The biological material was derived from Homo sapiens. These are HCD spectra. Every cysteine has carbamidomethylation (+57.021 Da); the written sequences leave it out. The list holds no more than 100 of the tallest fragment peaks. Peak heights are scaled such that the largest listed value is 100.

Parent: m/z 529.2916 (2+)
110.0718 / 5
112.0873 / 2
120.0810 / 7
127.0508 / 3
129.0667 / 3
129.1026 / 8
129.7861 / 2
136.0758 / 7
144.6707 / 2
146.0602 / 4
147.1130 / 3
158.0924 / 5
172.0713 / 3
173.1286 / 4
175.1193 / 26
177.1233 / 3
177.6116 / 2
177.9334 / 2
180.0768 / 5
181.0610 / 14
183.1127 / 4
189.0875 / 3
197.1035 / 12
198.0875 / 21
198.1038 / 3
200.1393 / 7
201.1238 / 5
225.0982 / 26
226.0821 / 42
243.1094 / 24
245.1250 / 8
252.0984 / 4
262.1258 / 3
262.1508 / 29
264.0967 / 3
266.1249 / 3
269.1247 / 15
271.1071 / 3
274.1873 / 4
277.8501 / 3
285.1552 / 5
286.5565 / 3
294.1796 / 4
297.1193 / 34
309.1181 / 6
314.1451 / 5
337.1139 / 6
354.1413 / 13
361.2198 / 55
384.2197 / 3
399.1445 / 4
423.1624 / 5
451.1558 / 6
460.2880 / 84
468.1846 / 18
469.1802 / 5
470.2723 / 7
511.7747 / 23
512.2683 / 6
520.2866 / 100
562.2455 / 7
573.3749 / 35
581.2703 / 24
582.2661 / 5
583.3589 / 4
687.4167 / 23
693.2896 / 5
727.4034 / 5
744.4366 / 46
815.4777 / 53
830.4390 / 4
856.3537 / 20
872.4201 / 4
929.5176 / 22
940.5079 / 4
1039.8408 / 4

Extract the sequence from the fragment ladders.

The neutral mass of the precursor (m/z 529.2916, 2+) is 1056.569 Da.

Series: y; read from: C-terminus; start: water plus a proton (19.018):
y1 175.1193: +156.1015 = R
y2 262.1508: +87.0315 = S
y3 361.2198: +99.0690 = V
y4 460.2880: +99.0682 = V
y5 573.3749: +113.0869 = L/I
y6 687.4167: +114.0418 = N
y7 744.4366: +57.0199 = G
y8 815.4777: +71.0411 = A
y9 929.5176: +114.0399 = N
Taking the last y ion from MH+ leaves 128.06 = Q

In the b series, reading runs from the N-terminus and begins at a proton (1.007):
b2 243.1094: +242.1021 = a gap that fits N + Q (order open)
b3 314.1451: +71.0357 = A

So the match is QNAGNIVVSR, and its mass works out to 1056.568 Da. The masses do not tell L from I, so that choice is not read from the ladders.

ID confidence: 0.99
Annotated peaks: 175.1193 -> y1 +R, 262.1508 -> y2 +S, 361.2198 -> y3 +V, 460.2880 -> y4 +V, 573.3749 -> y5 +I, 687.4167 -> y6 +N, 744.4366 -> y7 +G, 815.4777 -> y8 +A, 929.5176 -> y9 +N, 243.1094 -> b2 +QN, 314.1451 -> b3 +A, 158.0924 -> y1-NH3, 245.1250 -> y2-NH3, 727.4034 -> y7-NH3, 225.0982 -> b2-H2O, 226.0821 -> b2-NH3, 297.1193 -> b3-NH3, 354.1413 -> b4-NH3, 468.1846 -> b5-NH3, 581.2703 -> b6-NH3, 520.2866 -> precursor-H2O^2, 129.0667 -> internal AG, 172.0713 -> internal GN, 285.1552 -> internal GNI, 112.0873 -> immonium R-NH3